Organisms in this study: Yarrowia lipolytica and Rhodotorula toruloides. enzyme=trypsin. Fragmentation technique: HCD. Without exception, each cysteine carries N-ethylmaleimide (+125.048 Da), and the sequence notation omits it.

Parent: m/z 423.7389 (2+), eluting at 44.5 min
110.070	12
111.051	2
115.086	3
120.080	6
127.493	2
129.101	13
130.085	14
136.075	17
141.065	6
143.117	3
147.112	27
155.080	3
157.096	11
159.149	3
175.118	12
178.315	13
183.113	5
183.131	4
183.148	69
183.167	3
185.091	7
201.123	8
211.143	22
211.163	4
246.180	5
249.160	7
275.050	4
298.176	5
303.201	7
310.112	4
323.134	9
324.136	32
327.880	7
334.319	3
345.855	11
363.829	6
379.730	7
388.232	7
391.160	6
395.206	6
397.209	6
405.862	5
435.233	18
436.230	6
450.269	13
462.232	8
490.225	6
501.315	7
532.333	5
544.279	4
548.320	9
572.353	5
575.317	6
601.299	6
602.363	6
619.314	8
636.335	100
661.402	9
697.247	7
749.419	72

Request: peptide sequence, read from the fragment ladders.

Precursor m/z 423.7389 at 2+ works out to 845.463 Da neutral mass.

y ladder from the C-terminus, baseline water + proton = 19.018:
y1 147.112: +128.094 = K
y2 246.180: +99.068 = V
y3 303.201: +57.021 = G
y4 450.269: +147.068 = F
y 636.335: +186.066 = tentatively W, or A + D, or E + G, order unknown
y 749.419: +113.084 = L/I
MH+ - last y ion: 97.05 = P

b series (read from the N-terminus; start 1.007, a proton):
b2 211.143: +210.136 = tentatively L/I + P, order unknown
b 397.209: +186.066 = tentatively W, or A + D, or E + G, order unknown
b 544.279: +147.070 = F
b 601.299: +57.020 = G
From the final b ion to the whole peptide (MH+ minus water): 227.16 = tentatively K + V, order unknown

Together the steps give PL[186.066 Da]FGVK, with each open stretch written as its mass. Any L could be I.

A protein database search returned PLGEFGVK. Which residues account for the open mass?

GE weighs 186.064, for the gap of 186.066.
Peptide mass: 845.465 Da (calculated).

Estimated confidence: 0.99
Interpreted peaks: 120.080 immonium F, 129.101 y1-H2O, 130.085 y1-NH3, 147.112 y1, 157.096 int. GV, 183.148 a2, 211.143 b2, 246.180 y2, 303.201 y3, 391.160 int. GEFG, 397.209 b4, 450.269 y4, 544.279 b5, 601.299 b6, 619.314 y6-NH3, 636.335 y6, 749.419 y7